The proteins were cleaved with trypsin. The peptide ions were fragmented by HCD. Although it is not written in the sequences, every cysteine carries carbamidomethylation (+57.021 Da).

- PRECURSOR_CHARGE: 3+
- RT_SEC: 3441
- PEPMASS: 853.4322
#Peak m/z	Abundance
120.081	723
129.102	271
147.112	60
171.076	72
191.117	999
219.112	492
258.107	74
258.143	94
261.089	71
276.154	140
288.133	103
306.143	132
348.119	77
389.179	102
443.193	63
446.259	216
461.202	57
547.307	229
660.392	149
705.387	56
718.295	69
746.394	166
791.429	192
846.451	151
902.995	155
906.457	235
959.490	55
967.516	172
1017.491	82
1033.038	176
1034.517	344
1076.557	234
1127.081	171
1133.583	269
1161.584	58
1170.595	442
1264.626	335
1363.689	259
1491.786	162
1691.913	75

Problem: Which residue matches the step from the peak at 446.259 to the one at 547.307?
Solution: Between the peaks lies a gap of 101.048, matching threonine (T), for which the residue mass is 101.048.

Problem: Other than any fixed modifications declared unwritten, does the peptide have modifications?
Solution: The answer is no.

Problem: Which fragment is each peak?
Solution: y1 = 147.112; y2 = 276.154; y4 = 446.259; y5 = 547.307; y6 = 660.392; y7 = 791.429; y8 = 906.457; y9 = 1034.517; y10 = 1133.583; y11 = 1264.626; y12 = 1363.689; y13 = 1491.786; y13++ = 746.394; y15 = 1691.913; y15++ = 846.451; y16++ = 902.995; y17++ = 967.516; y18++ = 1033.038; y19++ = 1076.557; y20++ = 1127.081; y21++ = 1170.595; b2 = 219.112; b3 = 306.143; y1-H2O = 129.102; y2-H2O = 258.143; y9-NH3 = 1017.491; y21-H2O++ = 1161.584; b3-H2O = 288.133; b4-H2O = 389.179; a2 = 191.117; internal ME = 261.089; internal SME = 348.119; internal SMEI = 461.202; F immonium = 120.081

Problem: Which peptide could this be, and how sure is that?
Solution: AFSTSMEISIKVMVQDMLTGIEK (99%)

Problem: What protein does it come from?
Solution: Acetyl-coenzyme A thioesterase (ACOT12, Q8WYK0), residues 80 to 102.

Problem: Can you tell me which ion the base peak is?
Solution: The ion observed at m/z 191.117 is a2. It represents the first 2 residues (AF), charge 1+, minus CO.

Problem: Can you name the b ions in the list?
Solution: b2 and b3.

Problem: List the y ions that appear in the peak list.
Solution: y1, y2, y4, y5, y6, y7, y8, y9, y10, y11, y12, y13, y15, y16, y17, y18, y19, y20 and y21.